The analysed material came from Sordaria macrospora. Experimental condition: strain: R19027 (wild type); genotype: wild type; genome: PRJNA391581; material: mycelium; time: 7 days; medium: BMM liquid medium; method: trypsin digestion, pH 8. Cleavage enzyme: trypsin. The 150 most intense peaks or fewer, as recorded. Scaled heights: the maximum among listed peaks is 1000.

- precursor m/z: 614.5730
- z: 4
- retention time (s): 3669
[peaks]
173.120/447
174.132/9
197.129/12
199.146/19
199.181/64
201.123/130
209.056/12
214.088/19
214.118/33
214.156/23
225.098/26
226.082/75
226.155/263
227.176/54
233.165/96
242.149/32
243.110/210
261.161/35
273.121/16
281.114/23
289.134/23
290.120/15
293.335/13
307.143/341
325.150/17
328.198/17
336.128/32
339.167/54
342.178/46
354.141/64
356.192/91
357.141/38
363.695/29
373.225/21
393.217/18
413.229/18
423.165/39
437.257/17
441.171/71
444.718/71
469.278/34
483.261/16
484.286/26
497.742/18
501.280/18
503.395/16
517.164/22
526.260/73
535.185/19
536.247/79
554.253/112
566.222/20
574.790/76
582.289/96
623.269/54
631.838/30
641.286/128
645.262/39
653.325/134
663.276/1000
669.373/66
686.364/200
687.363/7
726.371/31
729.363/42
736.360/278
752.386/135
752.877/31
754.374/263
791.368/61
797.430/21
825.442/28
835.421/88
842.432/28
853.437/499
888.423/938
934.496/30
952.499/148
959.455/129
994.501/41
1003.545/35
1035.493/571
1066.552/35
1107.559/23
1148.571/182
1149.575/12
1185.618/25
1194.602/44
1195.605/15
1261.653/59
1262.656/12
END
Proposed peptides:
1) SIDTHSIVVNQLLFPKPGSDC(cam)K: 99%
PTMs: carbamidomethylation on C21; Formula: C108H175N29O34S; Precursor mass error: +2.1 ppm; Intensity explained: 82%; Backbone bonds with an ion: 15 of 21; Peptide ends: one end was not made by the enzyme; Order not shown by the fragments: S1-I2, D3-H5, G18-D20, C21-K22
Annotation:
199.181: LL-CO internal
201.123: b2
214.118: VN internal
214.156: QL-CO internal
225.098: HS internal
226.155: PK internal
227.176: LL internal
233.165: LF-CO internal
242.149: QL internal
243.110: NQ internal
261.161: LF internal
289.134: y2-H2O
290.120: y2-NH3
307.143: y2
336.128: DTH-H2O internal
342.178: VNQ internal
354.141: DTH internal
356.192: NQL internal
357.141: PGSD internal
373.225: FPK internal
441.171: DTHS internal
444.718: y8++
469.278: NQLL internal
526.260: a5
536.247: b5-H2O
554.253: b5
566.222: y5
574.790: y10++
582.289: PKPGSD internal
623.269: b6-H2O
641.286: b6
645.262: y6-H2O
663.276: y6
686.364: y12-H2O++
726.371: a7
736.360: b7-H2O
752.386: y13++
754.374: b7
791.368: y7
825.442: a8
835.421: b8-H2O
842.432: y15-H2O++
853.437: b8
888.423: y8
934.496: b9-H2O
952.499: b9
1035.493: y9
1066.552: b10
1148.571: y10
1149.575: y10 iso1
1194.602: b11
1195.605: b11 iso1
1261.653: y11
1262.656: y11 iso1